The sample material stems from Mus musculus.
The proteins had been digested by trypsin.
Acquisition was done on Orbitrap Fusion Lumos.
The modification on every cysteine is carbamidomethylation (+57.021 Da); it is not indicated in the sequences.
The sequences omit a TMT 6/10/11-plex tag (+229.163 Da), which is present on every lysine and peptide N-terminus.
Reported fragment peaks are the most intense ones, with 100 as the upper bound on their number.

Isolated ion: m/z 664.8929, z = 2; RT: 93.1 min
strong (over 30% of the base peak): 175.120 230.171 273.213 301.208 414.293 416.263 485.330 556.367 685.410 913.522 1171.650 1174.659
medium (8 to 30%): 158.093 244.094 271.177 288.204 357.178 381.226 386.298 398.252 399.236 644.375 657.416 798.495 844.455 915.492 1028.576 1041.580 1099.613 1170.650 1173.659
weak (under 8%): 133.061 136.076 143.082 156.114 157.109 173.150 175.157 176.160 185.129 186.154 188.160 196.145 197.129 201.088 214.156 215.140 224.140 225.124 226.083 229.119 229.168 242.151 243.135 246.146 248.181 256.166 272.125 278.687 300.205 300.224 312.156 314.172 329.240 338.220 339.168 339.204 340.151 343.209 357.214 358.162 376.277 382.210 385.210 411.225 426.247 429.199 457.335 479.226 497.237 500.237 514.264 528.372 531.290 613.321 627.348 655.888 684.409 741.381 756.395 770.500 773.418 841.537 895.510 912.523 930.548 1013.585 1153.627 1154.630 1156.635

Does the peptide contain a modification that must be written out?
Yes, deamidation on N7.

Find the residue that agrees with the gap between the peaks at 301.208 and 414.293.
Observed 113.085, residue mass 113.084, matched to leucine or isoleucine (L/I).

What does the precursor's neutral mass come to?
1327.771 Da, calculated as (m/z − 1.00728) × 2.

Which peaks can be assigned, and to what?
mz,ion
143.082,AA internal
157.109,y1-H2O
158.093,y1-NH3
175.120,y1
185.129,LA internal
201.088,AE internal
214.156,QL-CO internal
215.140,EL-CO internal
225.124,EL-H2O internal
229.119,LN[Deamidated] internal
230.171,intact tag
242.151,QL internal
243.135,EL internal
244.094,N[Deamidated]Q internal
256.166,LAA internal
271.177,y2-NH3
272.125,AAE internal
273.213,a1
288.204,y2
301.208,b1
314.172,AEL internal
340.151,ELN[Deamidated]-H2O internal
357.178,LN[Deamidated]Q internal
358.162,ELN[Deamidated] internal
385.210,LAAE internal
386.298,a2
398.252,y3-H2O
399.236,y3-NH3
414.293,b2
416.263,y3
429.199,AELN[Deamidated] internal
457.335,a3
485.330,b3
514.264,y4-NH3
528.372,a4
531.290,y4
556.367,b4
627.348,y5-NH3
644.375,y5
655.888,p-H2O++
657.416,a5
685.410,b5
756.395,y6-NH3
770.500,a6
773.418,y6
798.495,b6
844.455,y7
895.510,b7-H2O
913.522,b7
915.492,y8
1013.585,a8
1028.576,y9
1041.580,b8

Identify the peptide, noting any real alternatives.
ALAAELN[Deamidated]QLR (high)

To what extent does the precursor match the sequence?
The theoretical value, m/z 664.8904, yields a relative error of +3.8 ppm.

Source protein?
Glial fibrillary acidic protein (Gfap, P03995), residues 93 to 102.